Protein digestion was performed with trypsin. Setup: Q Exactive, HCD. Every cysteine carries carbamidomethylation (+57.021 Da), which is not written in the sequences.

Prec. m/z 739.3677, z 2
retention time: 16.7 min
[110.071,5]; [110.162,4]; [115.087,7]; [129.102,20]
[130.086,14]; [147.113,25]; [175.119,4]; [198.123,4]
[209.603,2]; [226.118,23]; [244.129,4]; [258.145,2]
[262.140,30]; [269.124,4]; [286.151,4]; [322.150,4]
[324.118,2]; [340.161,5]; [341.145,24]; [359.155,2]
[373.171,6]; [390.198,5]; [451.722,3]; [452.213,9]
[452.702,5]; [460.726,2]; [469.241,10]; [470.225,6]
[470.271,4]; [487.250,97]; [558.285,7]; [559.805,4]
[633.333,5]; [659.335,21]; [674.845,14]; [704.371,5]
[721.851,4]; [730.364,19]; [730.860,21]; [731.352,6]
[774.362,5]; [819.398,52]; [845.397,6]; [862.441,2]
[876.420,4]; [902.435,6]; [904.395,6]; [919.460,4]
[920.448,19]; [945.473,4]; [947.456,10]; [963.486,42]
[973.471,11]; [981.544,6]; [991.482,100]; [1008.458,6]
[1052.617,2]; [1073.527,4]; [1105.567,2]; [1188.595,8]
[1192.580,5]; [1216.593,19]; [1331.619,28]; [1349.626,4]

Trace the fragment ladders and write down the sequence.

The precursor at m/z 739.3677 with charge 2+ has a neutral mass of 1476.721 Da.

y ions read from the C-terminal end; the starting point is water plus a proton (19.018):
y1 147.113: +128.095 = K
y2 262.140: +115.027 = D
y3 390.198: +128.058 = Q
y4 487.250: +97.052 = P
y5 558.285: +71.035 = A
y6 659.335: +101.050 = T
y7 774.362: +115.027 = D
y8 845.397: +71.035 = A
y9 1008.458: +163.061 = Y
y11 1192.580: +184.122 = maybe A + L/I; order not shown
The whole peptide (MH+) lies 285.15 above the last y ion, matching maybe E + R, or V + W; order not shown

b ions, from the N-terminus, starting at a proton (1.007):
b2 286.151: +285.144 = maybe E + R, or V + W; order not shown
b4 470.271: +184.120 = maybe A + L/I; order not shown
b5 633.333: +163.062 = Y
b6 704.371: +71.038 = A
b7 819.398: +115.027 = D
b8 920.448: +101.050 = T
b9 991.482: +71.034 = A
b11 1216.593: +225.111 = maybe P + Q; order not shown
b12 1331.619: +115.026 = D
Whole peptide (MH+, less water) minus the last b ion: 128.10 = K

What the steps support is <285.144><184.120>YADTAPQDK; they leave the rest open.

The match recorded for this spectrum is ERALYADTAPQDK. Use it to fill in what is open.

- ER: calculated 285.144, observed 285.144
- AL: calculated 184.121, observed 184.120
Whole peptide: calculated 1476.721 Da, measured 1476.721.

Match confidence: high
Assigned peaks: {"147.11": "y1", "262.14": "y2", "390.20": "y3", "487.25": "y4", "558.29": "y5", "659.34": "y6", "774.36": "y7", "845.40": "y8", "1008.46": "y9", "1192.58": "y11", "674.85": "y12(2+)", "286.15": "b2", "470.27": "b4", "633.33": "b5", "704.37": "b6", "819.40": "b7", "920.45": "b8", "460.73": "b8(2+)", "991.48": "b9", "1216.59": "b11", "1331.62": "b12", "129.10": "y1-18", "130.09": "y1-17", "244.13": "y2-18", "373.17": "y3-17", "469.24": "y4-18", "470.23": "y4-17", "269.12": "b2-17", "340.16": "b3-17", "902.44": "b8-18", "451.72": "b8-18(2+)", "452.21": "b8-17(2+)", "973.47": "b9-18", "963.49": "a9", "1188.60": "a11", "730.36": "parent-18(2+)", "730.86": "parent-17(2+)", "198.12": "int. PQ-28", "226.12": "int. PQ", "341.15": "int. PQD", "359.16": "int. ADTA"}